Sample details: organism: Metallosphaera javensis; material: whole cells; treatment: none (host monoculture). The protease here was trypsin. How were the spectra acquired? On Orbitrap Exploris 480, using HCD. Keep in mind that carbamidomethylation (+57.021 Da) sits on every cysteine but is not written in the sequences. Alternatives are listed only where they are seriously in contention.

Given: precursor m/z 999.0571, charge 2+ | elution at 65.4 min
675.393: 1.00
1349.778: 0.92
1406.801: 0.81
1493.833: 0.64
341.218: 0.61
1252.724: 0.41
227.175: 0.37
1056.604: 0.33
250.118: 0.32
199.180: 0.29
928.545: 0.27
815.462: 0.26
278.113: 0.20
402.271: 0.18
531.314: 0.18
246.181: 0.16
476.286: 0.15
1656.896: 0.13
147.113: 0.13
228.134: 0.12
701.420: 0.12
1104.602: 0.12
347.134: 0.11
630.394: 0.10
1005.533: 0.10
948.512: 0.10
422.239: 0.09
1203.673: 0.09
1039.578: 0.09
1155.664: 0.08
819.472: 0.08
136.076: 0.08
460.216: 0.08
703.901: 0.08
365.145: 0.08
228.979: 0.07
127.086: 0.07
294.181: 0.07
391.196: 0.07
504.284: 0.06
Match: LLNYSGPPVQLNAVEGVVK
Probability: 99%
Modifications: none | Explained intensity: 91% | Backbone bonds with an ion: 15 of 18 | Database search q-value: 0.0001 | Order not fixed by the main ion series: A13-V14, G16-V17
Peak labels:
136.076 → imm. Y
147.113 → y1
199.180 → a2
227.175 → b2
228.134 → int. LN
246.181 → y2
250.118 → int. NY-CO
278.113 → int. NY
294.181 → int. PPV
341.218 → b3
347.134 → int. NYS-H2O
365.145 → int. NYS
391.196 → int. LNY
402.271 → y4
422.239 → int. PPVQ
476.286 → a4
504.284 → b4
531.314 → y5
675.393 → y13++
701.420 → y7
703.901 → y14++
815.462 → y8
928.545 → y9
1039.578 → y10-NH3
1056.604 → y10
1155.664 → y11
1252.724 → y12
1349.778 → y13
1406.801 → y14
1493.833 → y15
1656.896 → y16